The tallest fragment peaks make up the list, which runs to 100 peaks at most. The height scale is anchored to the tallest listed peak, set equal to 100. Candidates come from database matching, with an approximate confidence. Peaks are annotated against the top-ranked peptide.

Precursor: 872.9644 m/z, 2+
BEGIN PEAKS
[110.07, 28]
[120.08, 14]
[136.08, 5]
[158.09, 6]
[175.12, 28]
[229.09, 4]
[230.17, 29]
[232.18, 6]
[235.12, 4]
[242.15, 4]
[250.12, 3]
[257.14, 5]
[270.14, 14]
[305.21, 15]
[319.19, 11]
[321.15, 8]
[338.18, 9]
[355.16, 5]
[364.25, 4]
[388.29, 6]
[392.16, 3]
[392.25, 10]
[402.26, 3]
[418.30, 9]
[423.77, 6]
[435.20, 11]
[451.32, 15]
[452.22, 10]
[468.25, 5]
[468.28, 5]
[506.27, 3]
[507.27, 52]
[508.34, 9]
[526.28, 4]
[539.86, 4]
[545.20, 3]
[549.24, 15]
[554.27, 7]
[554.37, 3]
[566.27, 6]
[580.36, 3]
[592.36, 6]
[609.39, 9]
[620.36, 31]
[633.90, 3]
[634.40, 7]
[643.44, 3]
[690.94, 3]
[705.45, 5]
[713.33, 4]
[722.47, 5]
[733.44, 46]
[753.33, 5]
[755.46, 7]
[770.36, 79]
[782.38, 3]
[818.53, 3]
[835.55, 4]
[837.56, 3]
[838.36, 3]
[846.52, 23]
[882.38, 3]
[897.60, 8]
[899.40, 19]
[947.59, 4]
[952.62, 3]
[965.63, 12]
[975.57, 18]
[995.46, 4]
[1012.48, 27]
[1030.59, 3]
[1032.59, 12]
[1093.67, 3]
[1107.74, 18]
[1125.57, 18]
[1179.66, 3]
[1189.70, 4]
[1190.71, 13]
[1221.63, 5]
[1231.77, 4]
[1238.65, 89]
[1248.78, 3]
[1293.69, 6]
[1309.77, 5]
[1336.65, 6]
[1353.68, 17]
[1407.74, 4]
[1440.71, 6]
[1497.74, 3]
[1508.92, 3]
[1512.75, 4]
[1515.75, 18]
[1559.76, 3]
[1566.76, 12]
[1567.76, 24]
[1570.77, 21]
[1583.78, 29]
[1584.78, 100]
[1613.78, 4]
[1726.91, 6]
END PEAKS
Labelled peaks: 175.12 y1+ +R, 338.18 y2+ +Y, 452.22 y3+ +N, 566.27 y4+ +N, 713.33 y5+ +F, 770.36 y6+ +G, 899.40 y7+ +E, 1012.48 y8+ +L, 1125.57 y9+ +L, 1238.65 y10+ +L, 1353.68 y11+ +D, 392.25 b1+ +[TMTpro]-S, 507.27 b2+ +D, 620.36 b3+ +L, 733.44 b4+ +L, 846.52 b5+ +L, 975.57 b6+ +E, 1032.59 b7+ +G, 1179.66 b8+ +F, 1293.69 b9+ +N, 1407.74 b10+ +N, 158.09 y1-NH3+, 321.15 y2-NH3+, 435.20 y3-NH3+, 549.24 y4-NH3+, 753.33 y6-NH3+, 882.38 y7-NH3+, 995.46 y8-NH3+, 1221.63 y10-NH3+, 1336.65 y11-NH3+, 364.25 a1+, 592.36 a3+, 705.45 a4+, 818.53 a5+, 229.09 internal-NN, 392.16 internal-NNY, 120.08 immonium F, 136.08 immonium Y, 305.21 intact tag
Candidate: [TMTpro]-SDLLLEGFNNYR
Assignment confidence: confident, 99%
Modified residues: a TMTpro tag on the N-terminus | Precursor error: +1.5 ppm | Intensity explained: 53% | Cleavages seen: 11 of 11 | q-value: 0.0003 | Organism: Mus musculus | Measured neutral mass: 1743.914 Da | Residues the ladder does not order: none

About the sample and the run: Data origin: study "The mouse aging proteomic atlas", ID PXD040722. The sample comes from Mus musculus. Sample conditions: strain: C57BL/6J; genotype: wild type; mixed in run: ages 6, 15, 24 and 30 months. The protease used was trypsin. Which instrument? Orbitrap Fusion Lumos.